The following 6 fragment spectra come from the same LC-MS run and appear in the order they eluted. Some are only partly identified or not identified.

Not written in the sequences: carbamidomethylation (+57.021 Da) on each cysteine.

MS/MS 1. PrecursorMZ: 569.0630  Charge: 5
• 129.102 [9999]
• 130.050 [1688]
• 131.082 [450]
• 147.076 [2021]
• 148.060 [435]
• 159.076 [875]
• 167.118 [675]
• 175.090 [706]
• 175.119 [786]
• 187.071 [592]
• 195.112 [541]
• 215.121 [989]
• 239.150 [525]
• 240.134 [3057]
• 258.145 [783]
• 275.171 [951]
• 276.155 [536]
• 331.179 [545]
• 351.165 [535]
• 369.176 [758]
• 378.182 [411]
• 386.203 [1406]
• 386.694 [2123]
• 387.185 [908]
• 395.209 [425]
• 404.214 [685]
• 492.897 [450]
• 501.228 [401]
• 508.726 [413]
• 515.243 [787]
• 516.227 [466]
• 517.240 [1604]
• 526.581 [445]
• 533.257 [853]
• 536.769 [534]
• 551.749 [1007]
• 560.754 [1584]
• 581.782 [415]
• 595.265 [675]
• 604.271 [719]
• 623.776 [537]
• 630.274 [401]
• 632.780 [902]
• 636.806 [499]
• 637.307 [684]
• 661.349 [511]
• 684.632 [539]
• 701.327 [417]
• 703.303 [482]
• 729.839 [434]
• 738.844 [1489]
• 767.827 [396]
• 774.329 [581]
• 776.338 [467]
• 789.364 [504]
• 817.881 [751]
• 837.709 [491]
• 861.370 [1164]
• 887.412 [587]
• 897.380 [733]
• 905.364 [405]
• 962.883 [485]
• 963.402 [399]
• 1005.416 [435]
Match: KMASEREGSGSSGTGEQKEDQ[Deamidated]KEEKQ, probability 0.80; or KMASEREGSGSSGTGEQ[Deamidated]KEDQKEEKQ, probability 0.20
Interpreted peaks, taking the likeliest candidate:
• 129.102 [9999] <?>
• 130.050 [1688] <y1-NH3>
• 131.082 [450] <int. AS-CO>
• 147.076 [2021] <y1>
• 148.060 [435] <?>
• 159.076 [875] <int. AS>
• 167.118 [675] <?>
• 175.090 [706] <?>
• 175.119 [786] <?>
• 187.071 [592] <int. EG>
• 195.112 [541] <?>
• 215.121 [989] <?>
• 239.150 [525] <?>
• 240.134 [3057] <?>
• 258.145 [783] <y2-NH3>
• 275.171 [951] <y2>
• 276.155 [536] <?>
• 331.179 [545] <b3>
• 351.165 [535] <?>
• 369.176 [758] <?>
• 378.182 [411] <?>
• 386.203 [1406] <y3-H2O>
• 386.694 [2123] <y6-H2O^2>
• 387.185 [908] <y3-NH3>
• 395.209 [425] <?>
• 404.214 [685] <y3>
• 492.897 [450] <y12^3>
• 501.228 [401] <int. QKED>
• 508.726 [413] <b10-NH3^2>
• 515.243 [787] <y4-H2O>
• 516.227 [466] <y4-NH3>
• 517.240 [1604] <b10^2>
• 526.581 [445] <y13^3>
• 533.257 [853] <y4>
• 536.769 [534] <?>
• 551.749 [1007] <b11-H2O^2>
• 560.754 [1584] <b11^2>
• 581.782 [415] <y9^2>
• 595.265 [675] <b12-H2O^2>
• 604.271 [719] <b12^2>
• 623.776 [537] <b13-H2O^2>
• 630.274 [401] <?>
• 632.780 [902] <b13^2>
• 636.806 [499] <y10-H2O^2>
• 637.307 [684] <y10-H2O^2 13C>
• 661.349 [511] <y5>
• 684.632 [539] <b20^3>
• 701.327 [417] <y11-H2O^2>
• 703.303 [482] <b15-NH3^2>
• 729.839 [434] <y12-H2O^2>
• 738.844 [1489] <y12^2>
• 767.827 [396] <b16-NH3^2>
• 774.329 [581] <?>
• 776.338 [467] <b16^2>
• 789.364 [504] <y13^2>
• 817.881 [751] <y14^2>
• 837.709 [491] <y23^3>
• 861.370 [1164] <?>
• 887.412 [587] <y7-H2O>
• 897.380 [733] <?>
• 905.364 [405] <?>
• 962.883 [485] <?>
• 963.402 [399] <?>
• 1005.416 [435] <?>

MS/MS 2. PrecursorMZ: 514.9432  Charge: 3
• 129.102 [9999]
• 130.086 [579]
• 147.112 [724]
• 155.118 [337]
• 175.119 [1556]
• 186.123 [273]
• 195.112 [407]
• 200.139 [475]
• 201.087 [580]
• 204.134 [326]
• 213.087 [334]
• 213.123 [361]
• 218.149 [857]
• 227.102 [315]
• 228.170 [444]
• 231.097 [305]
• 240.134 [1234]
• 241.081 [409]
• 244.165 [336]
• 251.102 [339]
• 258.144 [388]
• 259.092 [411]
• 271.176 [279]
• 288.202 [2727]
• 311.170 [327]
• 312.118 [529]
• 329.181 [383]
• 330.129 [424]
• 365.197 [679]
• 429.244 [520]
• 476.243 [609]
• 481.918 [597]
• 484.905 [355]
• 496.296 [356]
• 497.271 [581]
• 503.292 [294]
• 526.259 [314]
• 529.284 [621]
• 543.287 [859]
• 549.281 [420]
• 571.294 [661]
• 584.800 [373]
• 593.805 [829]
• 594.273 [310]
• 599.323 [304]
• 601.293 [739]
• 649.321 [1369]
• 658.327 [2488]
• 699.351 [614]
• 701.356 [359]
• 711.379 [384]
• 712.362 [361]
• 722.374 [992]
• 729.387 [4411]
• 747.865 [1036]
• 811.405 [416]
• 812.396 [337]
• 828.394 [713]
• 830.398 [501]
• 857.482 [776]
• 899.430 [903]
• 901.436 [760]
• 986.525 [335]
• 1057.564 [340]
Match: VKEEAEKPEREAK, probability 0.99
Bonds covered: 10 of 12
Interpreted peaks:
• 129.102 [9999] <y1-H2O>
• 130.086 [579] <y1-NH3>
• 147.112 [724] <y1>
• 155.118 [337] <?>
• 175.119 [1556] <?>
• 186.123 [273] <?>
• 195.112 [407] <?>
• 200.139 [475] <y2-H2O>
• 201.087 [580] <?>
• 204.134 [326] <?>
• 213.087 [334] <?>
• 213.123 [361] <?>
• 218.149 [857] <y2>
• 227.102 [315] <?>
• 228.170 [444] <b2>
• 231.097 [305] <?>
• 240.134 [1234] <?>
• 241.081 [409] <?>
• 244.165 [336] <?>
• 251.102 [339] <?>
• 258.144 [388] <?>
• 259.092 [411] <?>
• 271.176 [279] <?>
• 288.202 [2727] <?>
• 311.170 [327] <?>
• 312.118 [529] <int. EEA-H2O>
• 329.181 [383] <y3-H2O>
• 330.129 [424] <int. EEA>
• 365.197 [679] <y6^2>
• 429.244 [520] <y7^2>
• 476.243 [609] <?>
• 481.918 [597] <y12^3>
• 484.905 [355] <?>
• 496.296 [356] <?>
• 497.271 [581] <?>
• 503.292 [294] <y4>
• 526.259 [314] <?>
• 529.284 [621] <y9^2>
• 543.287 [859] <?>
• 549.281 [420] <?>
• 571.294 [661] <?>
• 584.800 [373] <y10-H2O^2>
• 593.805 [829] <y10^2>
• 594.273 [310] <?>
• 599.323 [304] <?>
• 601.293 [739] <?>
• 649.321 [1369] <y11-H2O^2>
• 658.327 [2488] <y11^2>
• 699.351 [614] <?>
• 701.356 [359] <?>
• 711.379 [384] <y6-H2O>
• 712.362 [361] <y6-NH3>
• 722.374 [992] <y12^2>
• 729.387 [4411] <y6>
• 747.865 [1036] <?>
• 811.405 [416] <?>
• 812.396 [337] <?>
• 828.394 [713] <?>
• 830.398 [501] <?>
• 857.482 [776] <y7>
• 899.430 [903] <?>
• 901.436 [760] <?>
• 986.525 [335] <y8>
• 1057.564 [340] <y9>

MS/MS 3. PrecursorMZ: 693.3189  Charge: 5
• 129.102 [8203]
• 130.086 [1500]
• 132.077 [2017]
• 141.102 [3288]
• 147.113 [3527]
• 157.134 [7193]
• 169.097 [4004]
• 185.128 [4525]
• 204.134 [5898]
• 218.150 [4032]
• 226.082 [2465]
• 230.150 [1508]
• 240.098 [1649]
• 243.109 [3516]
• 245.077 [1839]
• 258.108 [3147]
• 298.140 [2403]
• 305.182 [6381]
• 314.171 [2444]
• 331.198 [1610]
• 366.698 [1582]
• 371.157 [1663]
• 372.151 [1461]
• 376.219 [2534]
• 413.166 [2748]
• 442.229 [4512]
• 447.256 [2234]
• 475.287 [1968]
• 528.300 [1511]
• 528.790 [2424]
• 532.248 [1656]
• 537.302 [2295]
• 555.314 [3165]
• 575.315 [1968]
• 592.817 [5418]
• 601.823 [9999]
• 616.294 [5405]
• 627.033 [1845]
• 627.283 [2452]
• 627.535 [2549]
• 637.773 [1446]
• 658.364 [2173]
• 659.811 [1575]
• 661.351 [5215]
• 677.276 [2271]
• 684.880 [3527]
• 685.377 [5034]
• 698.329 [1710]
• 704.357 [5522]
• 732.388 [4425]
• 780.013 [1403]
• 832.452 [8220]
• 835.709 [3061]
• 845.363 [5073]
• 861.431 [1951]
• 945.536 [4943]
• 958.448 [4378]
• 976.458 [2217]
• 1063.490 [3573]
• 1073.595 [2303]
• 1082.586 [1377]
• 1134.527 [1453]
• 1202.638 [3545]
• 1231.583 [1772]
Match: NQETKEDLPAEN[Deamidated]GETKTEESPASDEAGEKEAK, probability 0.90; or NQETKEDLPAENGETKTEESPASDEAGEKEAK with an M+1 precursor, probability 0.10
Bonds covered: 16 of 31
Interpreted peaks, taking the likeliest candidate:
• 129.102 [8203] <y1-H2O>
• 130.086 [1500] <y1-NH3>
• 132.077 [2017] <?>
• 141.102 [3288] <?>
• 147.113 [3527] <y1>
• 157.134 [7193] <?>
• 169.097 [4004] <?>
• 185.128 [4525] <?>
• 204.134 [5898] <?>
• 218.150 [4032] <y2>
• 226.082 [2465] <b2-NH3>
• 230.150 [1508] <?>
• 240.098 [1649] <int. EAG-H2O>
• 243.109 [3516] <b2>
• 245.077 [1839] <?>
• 258.108 [3147] <int. EAG>
• 298.140 [2403] <int. PAE>
• 305.182 [6381] <?>
• 314.171 [2444] <?>
• 331.198 [1610] <int. TKT>
• 366.698 [1582] <y7^2>
• 371.157 [1663] <int. PASD>
• 372.151 [1461] <b3>
• 376.219 [2534] <?>
• 413.166 [2748] <int. PAEN[Deamidated]>
• 442.229 [4512] <?>
• 447.256 [2234] <?>
• 475.287 [1968] <y4>
• 528.300 [1511] <?>
• 528.790 [2424] <?>
• 532.248 [1656] <y10^2>
• 537.302 [2295] <?>
• 555.314 [3165] <?>
• 575.315 [1968] <?>
• 592.817 [5418] <?>
• 601.823 [9999] <?>
• 616.294 [5405] <y12^2>
• 627.033 [1845] <?>
• 627.283 [2452] <?>
• 627.535 [2549] <?>
• 637.773 [1446] <?>
• 658.364 [2173] <?>
• 659.811 [1575] <y13^2>
• 661.351 [5215] <y6>
• 677.276 [2271] <?>
• 684.880 [3527] <?>
• 685.377 [5034] <?>
• 698.329 [1710] <y20^3>
• 704.357 [5522] <?>
• 732.388 [4425] <y7>
• 780.013 [1403] <?>
• 832.452 [8220] <?>
• 835.709 [3061] <y24^3>
• 845.363 [5073] <b7>
• 861.431 [1951] <y8>
• 945.536 [4943] <?>
• 958.448 [4378] <b8>
• 976.458 [2217] <y9>
• 1063.490 [3573] <y10>
• 1073.595 [2303] <?>
• 1082.586 [1377] <?>
• 1134.527 [1453] <y11>
• 1202.638 [3545] <?>
• 1231.583 [1772] <y12>

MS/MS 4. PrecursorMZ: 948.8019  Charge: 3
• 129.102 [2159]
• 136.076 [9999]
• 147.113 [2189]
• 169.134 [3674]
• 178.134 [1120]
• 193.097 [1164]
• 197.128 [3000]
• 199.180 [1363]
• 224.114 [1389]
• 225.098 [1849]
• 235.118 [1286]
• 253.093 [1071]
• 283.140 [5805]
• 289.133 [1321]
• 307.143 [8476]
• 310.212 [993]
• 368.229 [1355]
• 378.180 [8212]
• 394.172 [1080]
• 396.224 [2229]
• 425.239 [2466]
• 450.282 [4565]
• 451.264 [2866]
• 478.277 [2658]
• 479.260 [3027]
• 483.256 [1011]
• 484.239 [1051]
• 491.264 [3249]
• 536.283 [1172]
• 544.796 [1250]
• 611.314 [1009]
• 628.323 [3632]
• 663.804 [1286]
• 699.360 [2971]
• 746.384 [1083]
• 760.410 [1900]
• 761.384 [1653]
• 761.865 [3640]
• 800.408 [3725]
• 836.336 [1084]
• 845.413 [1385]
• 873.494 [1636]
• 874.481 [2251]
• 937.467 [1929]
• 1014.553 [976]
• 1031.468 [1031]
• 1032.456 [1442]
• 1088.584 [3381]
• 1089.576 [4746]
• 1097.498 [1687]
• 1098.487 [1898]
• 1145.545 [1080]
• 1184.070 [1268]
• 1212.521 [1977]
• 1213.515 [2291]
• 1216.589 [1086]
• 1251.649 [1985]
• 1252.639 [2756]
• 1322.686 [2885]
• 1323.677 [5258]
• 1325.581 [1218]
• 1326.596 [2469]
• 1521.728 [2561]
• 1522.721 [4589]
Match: ILNHPGQISAGYAPVLDCHTAHIACK with an M+1 precursor, probability 0.65; or ILNHPGQ[Deamidated]ISAGYAPVLDCHTAHIACK, probability 0.20; or anything else, probability 0.15
Interpreted peaks, taking the likeliest candidate:
• 129.102 [2159] <y1-H2O>
• 136.076 [9999] <immonium Y>
• 147.113 [2189] <y1>
• 169.134 [3674] <int. PV-CO>
• 178.134 [1120] <?>
• 193.097 [1164] <?>
• 197.128 [3000] <int. PV>
• 199.180 [1363] <a2>
• 224.114 [1389] <?>
• 225.098 [1849] <?>
• 235.118 [1286] <int. HP>
• 253.093 [1071] <?>
• 283.140 [5805] <int. PGQ>
• 289.133 [1321] <y2-H2O>
• 307.143 [8476] <y2>
• 310.212 [993] <int. PVL>
• 368.229 [1355] <?>
• 378.180 [8212] <y3>
• 394.172 [1080] <?>
• 396.224 [2229] <int. PGQI>
• 425.239 [2466] <int. PVLD>
• 450.282 [4565] <a4>
• 451.264 [2866] <?>
• 478.277 [2658] <b4>
• 479.260 [3027] <?>
• 483.256 [1011] <int. PGQIS>
• 484.239 [1051] <?>
• 491.264 [3249] <y4>
• 536.283 [1172] <b11-NH3^2>
• 544.796 [1250] <b11^2>
• 611.314 [1009] <?>
• 628.323 [3632] <y5>
• 663.804 [1286] <?>
• 699.360 [2971] <y6>
• 746.384 [1083] <?>
• 760.410 [1900] <b7>
• 761.384 [1653] <?>
• 761.865 [3640] <?>
• 800.408 [3725] <y7>
• 836.336 [1084] <?>
• 845.413 [1385] <?>
• 873.494 [1636] <b8>
• 874.481 [2251] <?>
• 937.467 [1929] <y8>
• 1014.553 [976] <?>
• 1031.468 [1031] <?>
• 1032.456 [1442] <?>
• 1088.584 [3381] <b11>
• 1089.576 [4746] <?>
• 1097.498 [1687] <y9>
• 1098.487 [1898] <?>
• 1145.545 [1080] <?>
• 1184.070 [1268] <?>
• 1212.521 [1977] <y10>
• 1213.515 [2291] <y10 13C>
• 1216.589 [1086] <?>
• 1251.649 [1985] <b12>
• 1252.639 [2756] <?>
• 1322.686 [2885] <b13>
• 1323.677 [5258] <?>
• 1325.581 [1218] <?>
• 1326.596 [2469] <?>
• 1521.728 [2561] <y13>
• 1522.721 [4589] <y13 13C>

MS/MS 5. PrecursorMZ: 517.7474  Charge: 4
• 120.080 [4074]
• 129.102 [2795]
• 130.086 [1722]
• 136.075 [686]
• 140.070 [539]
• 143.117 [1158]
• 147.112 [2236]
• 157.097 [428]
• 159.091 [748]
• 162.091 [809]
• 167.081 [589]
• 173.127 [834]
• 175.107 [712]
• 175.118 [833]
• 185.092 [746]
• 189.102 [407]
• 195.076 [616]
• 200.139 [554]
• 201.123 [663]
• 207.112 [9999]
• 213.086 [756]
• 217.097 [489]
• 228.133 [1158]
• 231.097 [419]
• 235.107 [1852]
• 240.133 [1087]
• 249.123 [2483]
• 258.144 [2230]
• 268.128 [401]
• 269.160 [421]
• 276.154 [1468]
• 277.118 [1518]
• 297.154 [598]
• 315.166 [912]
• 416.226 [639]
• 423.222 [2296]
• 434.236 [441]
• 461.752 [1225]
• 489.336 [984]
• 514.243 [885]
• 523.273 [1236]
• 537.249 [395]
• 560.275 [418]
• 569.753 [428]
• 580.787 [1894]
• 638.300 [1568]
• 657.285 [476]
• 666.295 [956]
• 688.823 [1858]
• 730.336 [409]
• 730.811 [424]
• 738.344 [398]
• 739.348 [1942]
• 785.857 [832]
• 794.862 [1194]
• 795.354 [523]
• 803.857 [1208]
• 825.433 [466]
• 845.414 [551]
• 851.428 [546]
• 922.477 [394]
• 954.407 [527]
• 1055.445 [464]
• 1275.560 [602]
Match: GGLSFETTDDSLREHFEK, probability 0.99
Bonds covered: 10 of 17
Interpreted peaks:
• 120.080 [4074] <immonium F>
• 129.102 [2795] <y1-H2O>
• 130.086 [1722] <y1-NH3>
• 136.075 [686] <?>
• 140.070 [539] <?>
• 143.117 [1158] <?>
• 147.112 [2236] <y1>
• 157.097 [428] <?>
• 159.091 [748] <?>
• 162.091 [809] <?>
• 167.081 [589] <?>
• 173.127 [834] <int. LS-CO>
• 175.107 [712] <?>
• 175.118 [833] <?>
• 185.092 [746] <?>
• 189.102 [407] <?>
• 195.076 [616] <?>
• 200.139 [554] <a3>
• 201.123 [663] <int. LS>
• 207.112 [9999] <int. SF-CO>
• 213.086 [756] <int. ET-H2O>
• 217.097 [489] <int. SF-H2O>
• 228.133 [1158] <b3>
• 231.097 [419] <int. ET>
• 235.107 [1852] <int. SF>
• 240.133 [1087] <?>
• 249.123 [2483] <int. FE-CO>
• 258.144 [2230] <y2-H2O>
• 268.128 [401] <?>
• 269.160 [421] <?>
• 276.154 [1468] <y2>
• 277.118 [1518] <int. FE>
• 297.154 [598] <b4-H2O>
• 315.166 [912] <b4>
• 416.226 [639] <?>
• 423.222 [2296] <y3>
• 434.236 [441] <?>
• 461.752 [1225] <?>
• 489.336 [984] <?>
• 514.243 [885] <?>
• 523.273 [1236] <y8^2>
• 537.249 [395] <?>
• 560.275 [418] <?>
• 569.753 [428] <?>
• 580.787 [1894] <y9^2>
• 638.300 [1568] <y10^2>
• 657.285 [476] <?>
• 666.295 [956] <?>
• 688.823 [1858] <y11^2>
• 730.336 [409] <y12-H2O^2>
• 730.811 [424] <?>
• 738.344 [398] <?>
• 739.348 [1942] <y12^2>
• 785.857 [832] <?>
• 794.862 [1194] <y13-H2O^2>
• 795.354 [523] <y13-NH3^2>
• 803.857 [1208] <?>
• 825.433 [466] <?>
• 845.414 [551] <?>
• 851.428 [546] <?>
• 922.477 [394] <?>
• 954.407 [527] <?>
• 1055.445 [464] <?>
• 1275.560 [602] <?>

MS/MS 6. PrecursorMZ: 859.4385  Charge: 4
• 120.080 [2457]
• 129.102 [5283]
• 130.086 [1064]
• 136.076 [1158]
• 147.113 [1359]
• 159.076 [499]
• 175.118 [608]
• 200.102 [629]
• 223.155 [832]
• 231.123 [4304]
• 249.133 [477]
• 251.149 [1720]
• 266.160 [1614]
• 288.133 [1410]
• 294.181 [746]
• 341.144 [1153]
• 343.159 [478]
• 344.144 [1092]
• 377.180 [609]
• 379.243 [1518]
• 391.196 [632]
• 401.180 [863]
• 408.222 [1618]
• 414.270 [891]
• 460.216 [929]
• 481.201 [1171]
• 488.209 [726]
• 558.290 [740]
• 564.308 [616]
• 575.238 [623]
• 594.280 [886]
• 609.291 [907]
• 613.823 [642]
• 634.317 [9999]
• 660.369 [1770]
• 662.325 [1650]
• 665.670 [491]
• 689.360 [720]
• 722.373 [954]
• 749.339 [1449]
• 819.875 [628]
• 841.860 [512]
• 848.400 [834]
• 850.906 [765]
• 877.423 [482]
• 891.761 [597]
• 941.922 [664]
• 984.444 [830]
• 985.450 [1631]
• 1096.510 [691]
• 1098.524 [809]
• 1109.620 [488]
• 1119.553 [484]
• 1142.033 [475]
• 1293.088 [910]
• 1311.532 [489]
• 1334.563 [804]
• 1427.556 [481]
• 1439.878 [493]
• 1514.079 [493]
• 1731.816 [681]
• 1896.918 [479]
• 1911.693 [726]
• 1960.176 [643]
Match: KHLDDLKGTFAQLSELHCDKLHVDPENFK, probability 0.90
Bonds covered: 14 of 28
Interpreted peaks:
• 120.080 [2457] <immonium F>
• 129.102 [5283] <y1-H2O>
• 130.086 [1064] <y1-NH3>
• 136.076 [1158] <?>
• 147.113 [1359] <y1>
• 159.076 [499] <?>
• 175.118 [608] <?>
• 200.102 [629] <?>
• 223.155 [832] <?>
• 231.123 [4304] <?>
• 249.133 [477] <b2-NH3>
• 251.149 [1720] <?>
• 266.160 [1614] <b2>
• 288.133 [1410] <?>
• 294.181 [746] <y2>
• 341.144 [1153] <int. PEN>
• 343.159 [478] <?>
• 344.144 [1092] <int. LDD>
• 377.180 [609] <int. GTFA>
• 379.243 [1518] <b3>
• 391.196 [632] <y3-NH3>
• 401.180 [863] <?>
• 408.222 [1618] <y3>
• 414.270 [891] <?>
• 460.216 [929] <?>
• 481.201 [1171] <int. HLDD>
• 488.209 [726] <int. PENF>
• 558.290 [740] <?>
• 564.308 [616] <?>
• 575.238 [623] <?>
• 594.280 [886] <?>
• 609.291 [907] <b5>
• 613.823 [642] <b11^2>
• 634.317 [9999] <y5>
• 660.369 [1770] <?>
• 662.325 [1650] <y11-H2O^2>
• 665.670 [491] <?>
• 689.360 [720] <?>
• 722.373 [954] <b6>
• 749.339 [1449] <y6>
• 819.875 [628] <y13^2>
• 841.860 [512] <?>
• 848.400 [834] <y7>
• 850.906 [765] <?>
• 877.423 [482] <?>
• 891.761 [597] <?>
• 941.922 [664] <?>
• 984.444 [830] <y16^2>
• 985.450 [1631] <y8>
• 1096.510 [691] <b19-NH3^2>
• 1098.524 [809] <?>
• 1109.620 [488] <?>
• 1119.553 [484] <?>
• 1142.033 [475] <?>
• 1293.088 [910] <?>
• 1311.532 [489] <?>
• 1334.563 [804] <?>
• 1427.556 [481] <?>
• 1439.878 [493] <?>
• 1514.079 [493] <?>
• 1731.816 [681] <?>
• 1896.918 [479] <?>
• 1911.693 [726] <?>
• 1960.176 [643] <?>

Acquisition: Source organism: Homo sapiens. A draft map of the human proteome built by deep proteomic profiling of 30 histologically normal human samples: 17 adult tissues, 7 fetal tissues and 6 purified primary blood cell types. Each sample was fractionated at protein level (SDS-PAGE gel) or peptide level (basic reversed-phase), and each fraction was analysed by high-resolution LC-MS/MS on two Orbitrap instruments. Experimental condition: clinical group: histologically normal; time: fetal; material: liver; extract: basic reversed-phase peptide fractionation; method: basic reversed-phase fractionation, LTQ Orbitrap Elite; fraction: 23. Fragmentation used: HCD.